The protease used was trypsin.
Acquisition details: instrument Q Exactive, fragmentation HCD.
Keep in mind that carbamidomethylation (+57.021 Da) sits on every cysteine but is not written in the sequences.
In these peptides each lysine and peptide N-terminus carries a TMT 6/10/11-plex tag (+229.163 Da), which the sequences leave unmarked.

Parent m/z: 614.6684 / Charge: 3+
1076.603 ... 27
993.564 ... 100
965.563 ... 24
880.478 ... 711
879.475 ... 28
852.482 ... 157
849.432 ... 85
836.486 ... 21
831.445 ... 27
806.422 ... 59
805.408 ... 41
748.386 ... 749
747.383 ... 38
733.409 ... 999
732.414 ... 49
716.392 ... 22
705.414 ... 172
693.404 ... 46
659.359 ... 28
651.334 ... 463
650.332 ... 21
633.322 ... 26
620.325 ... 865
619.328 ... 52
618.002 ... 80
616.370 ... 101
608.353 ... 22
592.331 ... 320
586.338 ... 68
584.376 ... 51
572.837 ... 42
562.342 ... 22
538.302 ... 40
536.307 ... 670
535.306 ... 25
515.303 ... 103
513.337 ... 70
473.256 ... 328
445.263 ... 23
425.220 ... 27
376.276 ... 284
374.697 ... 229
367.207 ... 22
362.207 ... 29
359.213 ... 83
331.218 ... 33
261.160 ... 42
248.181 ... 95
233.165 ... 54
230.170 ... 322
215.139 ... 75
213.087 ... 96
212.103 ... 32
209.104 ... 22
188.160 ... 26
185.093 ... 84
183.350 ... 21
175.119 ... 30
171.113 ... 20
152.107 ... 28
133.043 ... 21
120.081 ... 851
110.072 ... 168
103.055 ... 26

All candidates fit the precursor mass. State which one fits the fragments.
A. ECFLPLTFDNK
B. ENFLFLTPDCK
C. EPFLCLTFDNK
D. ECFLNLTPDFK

Candidate B.

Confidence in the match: 0.99
Fragment ions:
imm F 120.081
imm C(cam) 133.043
internal PD-CO 185.093
internal PD 213.087
internal LT 215.139
intact tag 230.170
internal FL-CO 233.165
internal FL 261.160
a1 331.218
b1 359.213
internal FLT 362.207
y4(2+) 374.697
y1 376.276
y5(2+) 425.220
a2 445.263
b2 473.256
y2 536.307
a3 592.331
b3 620.325
y3-H2O 633.322
y3 651.334
a4 705.414
b4 733.409
y4 748.386
y5 849.432
a5 852.482
b5 880.478
a6 965.563
b6 993.564
b7-H2O 1076.603